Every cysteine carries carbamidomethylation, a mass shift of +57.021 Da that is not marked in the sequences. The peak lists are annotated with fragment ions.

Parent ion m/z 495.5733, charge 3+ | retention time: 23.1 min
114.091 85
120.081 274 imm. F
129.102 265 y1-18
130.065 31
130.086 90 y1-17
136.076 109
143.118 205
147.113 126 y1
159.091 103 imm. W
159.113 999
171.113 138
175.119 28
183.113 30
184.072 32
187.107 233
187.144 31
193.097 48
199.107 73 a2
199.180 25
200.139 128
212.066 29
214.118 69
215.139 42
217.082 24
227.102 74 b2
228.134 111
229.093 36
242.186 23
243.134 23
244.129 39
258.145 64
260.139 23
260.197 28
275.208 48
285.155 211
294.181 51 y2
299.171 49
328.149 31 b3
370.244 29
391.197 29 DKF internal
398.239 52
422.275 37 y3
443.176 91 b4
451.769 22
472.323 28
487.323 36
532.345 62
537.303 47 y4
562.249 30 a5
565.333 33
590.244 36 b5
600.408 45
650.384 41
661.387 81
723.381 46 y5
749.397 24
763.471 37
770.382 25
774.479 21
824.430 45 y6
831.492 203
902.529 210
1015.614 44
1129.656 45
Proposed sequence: PETDFATWDKFK
Confidence: secure, 99%
Lower-ranked matches: none in contention
Error: -0.2 ppm
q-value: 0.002
From protein: Extracellular solute-binding protein family 1 (Cthe_1020, A3DE73)
Position in protein: 181-192
Precursor neutral mass: 1483.698 Da
Termini: one end was not made by the enzyme

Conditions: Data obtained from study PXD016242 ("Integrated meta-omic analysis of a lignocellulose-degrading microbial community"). Experimental condition: organism: SEM1b microbial consortium (Ruminiclostridium thermocellum, Coprothermobacter proteolyticus, Methanothermobacter thermautotrophicus and others); material: cells from culture; medium: spruce cellulose medium; time: 13 h. The protein sample was treated with trypsin for digestion. Run on Q Exactive, fragmented with HCD.